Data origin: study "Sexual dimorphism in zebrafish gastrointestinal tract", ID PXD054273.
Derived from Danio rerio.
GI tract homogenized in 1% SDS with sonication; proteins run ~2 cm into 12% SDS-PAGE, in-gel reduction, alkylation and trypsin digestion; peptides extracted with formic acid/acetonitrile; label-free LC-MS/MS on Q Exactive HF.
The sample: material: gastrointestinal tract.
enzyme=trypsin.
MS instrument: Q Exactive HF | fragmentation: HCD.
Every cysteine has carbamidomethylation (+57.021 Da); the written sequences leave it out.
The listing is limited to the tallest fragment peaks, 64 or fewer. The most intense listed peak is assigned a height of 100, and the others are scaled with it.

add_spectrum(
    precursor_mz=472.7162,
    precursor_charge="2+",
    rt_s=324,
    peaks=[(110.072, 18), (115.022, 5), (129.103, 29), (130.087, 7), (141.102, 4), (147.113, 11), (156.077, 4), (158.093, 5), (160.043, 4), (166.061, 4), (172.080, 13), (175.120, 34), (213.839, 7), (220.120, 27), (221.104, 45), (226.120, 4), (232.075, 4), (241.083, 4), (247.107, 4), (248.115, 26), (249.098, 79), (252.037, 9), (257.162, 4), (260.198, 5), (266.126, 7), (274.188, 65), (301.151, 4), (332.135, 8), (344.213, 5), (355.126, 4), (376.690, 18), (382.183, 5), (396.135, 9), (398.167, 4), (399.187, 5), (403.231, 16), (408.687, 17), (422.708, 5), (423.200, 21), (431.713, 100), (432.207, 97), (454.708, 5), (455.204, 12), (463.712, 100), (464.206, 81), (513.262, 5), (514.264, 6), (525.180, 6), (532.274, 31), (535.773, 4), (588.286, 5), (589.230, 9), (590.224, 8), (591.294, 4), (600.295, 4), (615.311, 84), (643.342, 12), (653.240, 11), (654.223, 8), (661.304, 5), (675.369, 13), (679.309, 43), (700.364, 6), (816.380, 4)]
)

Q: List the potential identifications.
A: QHM[Oxidation]EEVR (prob. 99%)

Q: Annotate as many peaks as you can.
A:
110.072	imm(H)
158.093	y1-NH3
175.120	y1
248.115	b2-H2O
249.098	b2-NH3
257.162	y2-NH3
266.126	b2
274.188	y2
376.690	y6-CH4SO++
396.135	b3-NH3
403.231	y3
408.687	y6++
463.712	parent-H2O++
464.206	parent-NH3++
514.264	y4-H2O
525.180	b4-NH3
532.274	y4
615.311	y5-CH4SO
653.240	b5-H2O
654.223	b5-NH3
661.304	y5-H2O
679.309	y5

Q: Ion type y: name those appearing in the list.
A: y1, y2, y3, y4, y5 and y6.